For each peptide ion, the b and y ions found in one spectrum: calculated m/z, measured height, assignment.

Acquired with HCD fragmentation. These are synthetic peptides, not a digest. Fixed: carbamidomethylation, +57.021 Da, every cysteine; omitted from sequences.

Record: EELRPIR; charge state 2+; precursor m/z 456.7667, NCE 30
```
x=175.119 | relInt=33 | label=y1
x=259.092 | relInt=9 | label=b2
x=271.182 | relInt=2 | label=y4 2+
x=288.203 | relInt=3 | label=y2
x=327.724 | relInt=100 | label=y5 2+
x=385.256 | relInt=46 | label=y3
x=392.245 | relInt=21 | label=y6 2+
x=528.278 | relInt=7 | label=b4
x=738.414 | relInt=13 | label=b6
```

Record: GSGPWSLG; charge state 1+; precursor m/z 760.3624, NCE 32
```
x=299.135 | relInt=51 | label=b4
x=462.235 | relInt=6 | label=y4
x=485.214 | relInt=100 | label=b5
x=559.287 | relInt=66 | label=y5
x=572.246 | relInt=60 | label=b6
x=616.309 | relInt=23 | label=y6
x=685.330 | relInt=45 | label=b7
```

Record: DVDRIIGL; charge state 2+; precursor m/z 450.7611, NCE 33
```
x=132.102 | relInt=43 | label=y1
x=189.123 | relInt=47 | label=y2
x=215.103 | relInt=10 | label=b2
x=243.619 | relInt=4 | label=b4 2+
x=300.161 | relInt=2 | label=b5 2+
x=302.207 | relInt=4 | label=y3
x=330.130 | relInt=1 | label=b3
x=385.214 | relInt=2 | label=b7 2+
x=486.231 | relInt=60 | label=b4
x=571.393 | relInt=10 | label=y5
x=599.315 | relInt=51 | label=b5
x=686.420 | relInt=100 | label=y6
x=712.399 | relInt=35 | label=b6
x=769.420 | relInt=27 | label=b7
x=785.488 | relInt=1 | label=y7
```